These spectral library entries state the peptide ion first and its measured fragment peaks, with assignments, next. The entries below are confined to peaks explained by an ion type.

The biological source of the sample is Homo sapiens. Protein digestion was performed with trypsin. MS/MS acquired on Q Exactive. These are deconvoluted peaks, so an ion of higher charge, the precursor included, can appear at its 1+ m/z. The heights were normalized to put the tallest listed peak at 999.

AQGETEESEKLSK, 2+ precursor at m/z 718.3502
> x=1236.594 y=217 y11
> x=1050.524 y=303 y9
> x=949.480 y=152 y8
> x=820.442 y=110 y7
> x=475.322 y=84 y4
> x=369.138 y=95 b4-NH3
> x=347.227 y=97 y3
> x=257.125 y=111 b3
> x=234.144 y=250 y2
> x=216.135 y=80 y2-H2O
> x=200.103 y=526 b2
> x=183.077 y=502 b2-NH3
> x=147.113 y=436 y1
> x=130.086 y=189 y1-NH3
> x=129.102 y=999 y1-H2O
> x=101.072 y=167 imm Q
Conf.: near certain, 99%